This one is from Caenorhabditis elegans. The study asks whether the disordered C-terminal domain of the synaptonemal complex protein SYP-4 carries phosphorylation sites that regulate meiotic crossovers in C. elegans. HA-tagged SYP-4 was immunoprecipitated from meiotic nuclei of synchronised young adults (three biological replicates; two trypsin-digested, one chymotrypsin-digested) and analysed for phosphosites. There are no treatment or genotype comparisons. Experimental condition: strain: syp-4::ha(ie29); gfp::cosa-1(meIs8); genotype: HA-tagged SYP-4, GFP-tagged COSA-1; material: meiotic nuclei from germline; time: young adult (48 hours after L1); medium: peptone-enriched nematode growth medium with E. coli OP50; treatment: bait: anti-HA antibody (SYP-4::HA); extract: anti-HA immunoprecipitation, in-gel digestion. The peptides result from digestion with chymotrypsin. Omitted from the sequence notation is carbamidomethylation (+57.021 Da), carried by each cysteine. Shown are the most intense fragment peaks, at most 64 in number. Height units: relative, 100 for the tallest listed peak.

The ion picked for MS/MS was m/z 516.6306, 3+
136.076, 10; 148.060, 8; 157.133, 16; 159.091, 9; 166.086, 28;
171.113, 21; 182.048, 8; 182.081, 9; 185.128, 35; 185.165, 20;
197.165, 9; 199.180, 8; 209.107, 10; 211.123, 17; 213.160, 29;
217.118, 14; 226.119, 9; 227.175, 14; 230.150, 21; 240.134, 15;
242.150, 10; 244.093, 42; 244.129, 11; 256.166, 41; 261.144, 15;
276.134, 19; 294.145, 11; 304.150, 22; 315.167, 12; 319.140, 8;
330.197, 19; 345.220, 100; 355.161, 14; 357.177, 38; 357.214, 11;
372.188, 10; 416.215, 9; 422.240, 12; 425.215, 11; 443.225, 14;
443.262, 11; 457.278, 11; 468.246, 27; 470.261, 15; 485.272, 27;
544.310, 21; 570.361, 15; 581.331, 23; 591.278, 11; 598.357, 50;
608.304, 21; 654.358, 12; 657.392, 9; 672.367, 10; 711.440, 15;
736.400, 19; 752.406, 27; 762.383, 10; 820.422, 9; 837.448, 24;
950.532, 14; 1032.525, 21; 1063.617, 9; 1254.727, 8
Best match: KDQLLITKGEKQF 0.99
Modifications: none; Matched intensity: 42%; Bonds covered: 10 of 12; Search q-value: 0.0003; Precursor neutral mass: 1546.870 Da; Order not shown by the fragments: K1-D2, G9-E10
Assignments: y1 (166.09), b2-H2O (226.12), b2 (244.13), y2-H2O (276.13), y2 (294.15), KGE internal (315.17), b3-NH3 (355.16), DQL internal (357.18), b3 (372.19), TKGE internal (416.22), y3 (422.24), GEKQ internal (443.23), KGEK internal (443.26), a4 (457.28), b4-NH3 (468.25), DQLL internal (470.26), b4 (485.27), a5 (570.36), b5-NH3 (581.33), y5-NH3 (591.28), b5 (598.36), y5 (608.30), b6 (711.44), y6 (736.40), y7-NH3 (820.42), y7 (837.45), y8 (950.53), y9 (1063.62)